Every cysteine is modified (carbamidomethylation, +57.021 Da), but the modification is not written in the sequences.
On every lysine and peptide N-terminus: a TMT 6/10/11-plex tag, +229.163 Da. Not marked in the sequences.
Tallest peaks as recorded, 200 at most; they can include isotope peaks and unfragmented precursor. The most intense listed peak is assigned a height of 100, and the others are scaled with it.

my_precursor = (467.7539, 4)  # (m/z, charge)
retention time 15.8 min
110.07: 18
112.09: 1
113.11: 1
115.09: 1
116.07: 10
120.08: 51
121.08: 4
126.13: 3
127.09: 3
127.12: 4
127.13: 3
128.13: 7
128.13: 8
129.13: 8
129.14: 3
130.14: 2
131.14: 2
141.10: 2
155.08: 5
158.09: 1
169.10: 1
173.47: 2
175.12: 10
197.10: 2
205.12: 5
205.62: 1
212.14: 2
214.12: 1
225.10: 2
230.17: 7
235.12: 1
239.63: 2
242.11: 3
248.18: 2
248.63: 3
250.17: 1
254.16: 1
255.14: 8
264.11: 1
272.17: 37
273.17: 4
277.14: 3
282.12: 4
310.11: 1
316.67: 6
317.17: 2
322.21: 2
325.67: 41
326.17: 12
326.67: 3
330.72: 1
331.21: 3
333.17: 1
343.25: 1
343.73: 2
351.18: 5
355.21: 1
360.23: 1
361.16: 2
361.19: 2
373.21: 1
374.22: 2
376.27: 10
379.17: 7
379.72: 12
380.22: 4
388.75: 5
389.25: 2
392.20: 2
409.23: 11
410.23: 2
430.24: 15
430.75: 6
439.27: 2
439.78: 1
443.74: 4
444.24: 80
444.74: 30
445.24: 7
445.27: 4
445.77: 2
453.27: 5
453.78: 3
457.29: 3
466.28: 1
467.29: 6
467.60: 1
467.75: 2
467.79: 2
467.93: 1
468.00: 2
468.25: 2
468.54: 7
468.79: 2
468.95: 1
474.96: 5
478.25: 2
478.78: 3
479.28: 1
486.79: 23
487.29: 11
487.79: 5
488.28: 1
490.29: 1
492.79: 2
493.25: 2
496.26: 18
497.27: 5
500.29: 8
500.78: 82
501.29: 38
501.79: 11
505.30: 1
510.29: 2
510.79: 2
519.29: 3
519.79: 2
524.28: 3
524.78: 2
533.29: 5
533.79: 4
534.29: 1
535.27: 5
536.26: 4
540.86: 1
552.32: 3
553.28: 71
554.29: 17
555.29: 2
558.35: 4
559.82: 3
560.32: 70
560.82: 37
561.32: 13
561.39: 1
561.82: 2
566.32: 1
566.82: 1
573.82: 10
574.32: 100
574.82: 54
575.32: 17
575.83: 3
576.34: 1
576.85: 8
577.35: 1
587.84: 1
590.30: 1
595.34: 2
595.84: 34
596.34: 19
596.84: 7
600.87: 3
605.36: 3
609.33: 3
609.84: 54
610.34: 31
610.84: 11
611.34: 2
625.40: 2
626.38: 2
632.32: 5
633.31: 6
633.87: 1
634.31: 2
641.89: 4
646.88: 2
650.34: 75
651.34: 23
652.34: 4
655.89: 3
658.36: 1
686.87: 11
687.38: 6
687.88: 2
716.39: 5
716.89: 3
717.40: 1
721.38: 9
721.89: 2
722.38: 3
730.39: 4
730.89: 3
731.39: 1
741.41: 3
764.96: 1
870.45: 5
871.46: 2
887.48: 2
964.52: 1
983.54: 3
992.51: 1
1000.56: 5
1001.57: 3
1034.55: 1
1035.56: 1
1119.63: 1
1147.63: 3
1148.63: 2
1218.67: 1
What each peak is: [(110.07, "immonium H"), (112.09, "immonium R-NH3"), (120.08, "immonium F"), (121.08, "immonium F isotope"), (126.13, "reporter"), (127.09, "int PG-CO"), (127.12, "reporter"), (127.13, "reporter"), (128.13, "reporter"), (128.13, "reporter"), (129.13, "reporter"), (129.14, "reporter"), (130.14, "reporter"), (131.14, "reporter"), (141.10, "int AP-CO"), (155.08, "int PG"), (158.09, "y1-NH3"), (169.10, "int AP"), (175.12, "y1"), (197.10, "int SH-CO"), (205.12, "y3++"), (205.62, "y3++ isotope"), (225.10, "int SH"), (230.17, "intact tag"), (235.12, "int HP"), (239.63, "y4-H2O++"), (242.11, "int PGS"), (248.63, "y4++"), (254.16, "y2-H2O"), (255.14, "y2-NH3"), (264.11, "int GSH-H2O"), (272.17, "y2"), (273.17, "y2 isotope"), (277.14, "y5++"), (282.12, "int GSH"), (316.67, "y6-H2O++"), (317.17, "y6-H2O++ isotope"), (322.21, "b4++"), (325.67, "y6++"), (326.17, "y6++ isotope"), (326.67, "y6++ 2nd isotope"), (361.19, "y7++"), (374.22, "b2"), (379.17, "int PGSH"), (379.72, "b5++"), (380.22, "b5++ isotope"), (392.20, "y3-NH3"), (409.23, "y3"), (410.23, "y3 isotope"), (444.24, "b6++"), (444.74, "b6++ isotope"), (445.24, "b6++ 2nd isotope"), (478.25, "y4-H2O"), (496.26, "y4"), (497.27, "y4 isotope"), (500.78, "b7++"), (501.29, "b7++ isotope"), (501.79, "b7++ 2nd isotope"), (535.27, "y5-H2O"), (536.26, "y5-NH3"), (553.28, "y5"), (554.29, "y5 isotope"), (555.29, "y5 2nd isotope"), (574.32, "b8++"), (574.82, "b8++ isotope"), (575.32, "b8++ 2nd isotope"), (575.83, "b8++ 3rd isotope"), (609.84, "b9++"), (610.34, "b9++ isotope"), (610.84, "b9++ 2nd isotope"), (611.34, "b9++ 3rd isotope"), (625.40, "b4-H2O"), (626.38, "b4-NH3"), (632.32, "y6-H2O"), (633.31, "y6-NH3"), (634.31, "y6-NH3 isotope"), (650.34, "y6"), (651.34, "y6 isotope"), (652.34, "y6 2nd isotope"), (658.36, "b10++"), (686.87, "b11++"), (687.38, "b11++ isotope"), (687.88, "b11++ 2nd isotope"), (721.38, "y7"), (722.38, "y7 isotope"), (730.39, "b12++"), (730.89, "b12++ isotope"), (731.39, "b12++ 2nd isotope"), (741.41, "b5-NH3"), (870.45, "b6-NH3"), (871.46, "b6-NH3 isotope"), (887.48, "b6"), (983.54, "b7-NH3"), (1000.56, "b7"), (1001.57, "b7 isotope"), (1119.63, "a8"), (1147.63, "b8"), (1148.63, "b8 isotope"), (1218.67, "b9")]
Likeliest peptide: SGLRDELFAPGSHPR, probability 0.99
PTMs: only the fixed ones
Molecular formula: C79[13C]4H131N24[15N]O24
Theoretical neutral mass: 1866.9903 Da
Matched intensity: 71%
Bond coverage: 12 of 14
Species: Chaetomium thermophilum
Observed mass: 1866.986 Da
Order not fixed by the main ion series: S1-G2, L3-R4

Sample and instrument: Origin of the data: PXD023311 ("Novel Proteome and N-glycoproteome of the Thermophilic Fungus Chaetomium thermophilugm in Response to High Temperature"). The sample comes from Thermochaetoides thermophila. Sample conditions: strain: CGMCC 3.17990; material: mycelium; medium: CCM medium; time: 3 days growth; temperature: 30, 50 and 55 °C mixed in one TMT set; fraction: 9. The enzyme used for digestion was trypsin. Fragmentation was carried out by HCD, with Q Exactive Plus as the instrument.